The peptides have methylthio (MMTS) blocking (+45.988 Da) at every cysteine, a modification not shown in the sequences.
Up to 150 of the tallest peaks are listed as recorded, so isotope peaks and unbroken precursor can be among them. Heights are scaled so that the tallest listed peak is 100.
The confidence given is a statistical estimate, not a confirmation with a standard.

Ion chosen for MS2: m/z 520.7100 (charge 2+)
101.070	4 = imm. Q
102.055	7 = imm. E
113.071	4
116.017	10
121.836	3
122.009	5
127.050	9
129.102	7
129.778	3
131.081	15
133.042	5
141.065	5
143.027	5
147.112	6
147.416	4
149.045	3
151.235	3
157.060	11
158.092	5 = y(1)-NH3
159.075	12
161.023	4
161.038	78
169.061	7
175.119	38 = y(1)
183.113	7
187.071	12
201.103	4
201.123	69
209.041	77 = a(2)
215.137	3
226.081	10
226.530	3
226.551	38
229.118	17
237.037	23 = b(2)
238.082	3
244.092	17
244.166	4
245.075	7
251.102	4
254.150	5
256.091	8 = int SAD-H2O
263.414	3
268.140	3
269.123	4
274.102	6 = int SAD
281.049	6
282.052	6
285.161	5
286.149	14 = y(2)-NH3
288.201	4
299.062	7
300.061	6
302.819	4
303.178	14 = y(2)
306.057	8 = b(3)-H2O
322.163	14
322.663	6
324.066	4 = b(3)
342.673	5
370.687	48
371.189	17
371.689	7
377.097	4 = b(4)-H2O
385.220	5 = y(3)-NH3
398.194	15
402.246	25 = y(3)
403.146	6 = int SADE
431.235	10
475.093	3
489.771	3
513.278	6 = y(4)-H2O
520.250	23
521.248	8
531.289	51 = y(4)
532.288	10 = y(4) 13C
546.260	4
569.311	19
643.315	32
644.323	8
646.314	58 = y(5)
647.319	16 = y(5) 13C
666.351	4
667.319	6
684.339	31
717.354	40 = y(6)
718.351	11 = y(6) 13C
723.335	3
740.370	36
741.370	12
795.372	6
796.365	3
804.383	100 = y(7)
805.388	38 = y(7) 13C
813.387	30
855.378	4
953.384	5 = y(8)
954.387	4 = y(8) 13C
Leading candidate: SCSADEVQR [very strong]
Monoisotopic mass: 1039.4063 Da | Precursor mass error: -0.8 ppm | Explained intensity: 42% | Bonds covered: 8 of 8 | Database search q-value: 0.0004 | From protein: Heterogeneous nuclear ribonucleoprotein H (HNRNPH1, P31943) | Residues: 21-29 | Neutral mass: 1039.405 Da | Cleavage: one end was not made by the enzyme | Residues whose order the peaks leave open: none

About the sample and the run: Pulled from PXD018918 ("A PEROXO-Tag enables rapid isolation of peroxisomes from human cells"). The sample was sourced from Homo sapiens. Sample conditions: strain: HEK293T; material: whole-cell lysate; extract: none (whole-cell digest); pool: Control-PEROXO and HA-PEROXO cells combined, high pH fractionated. Peptides were produced with trypsin as the protease. Spectra were acquired on Q Exactive HF-X.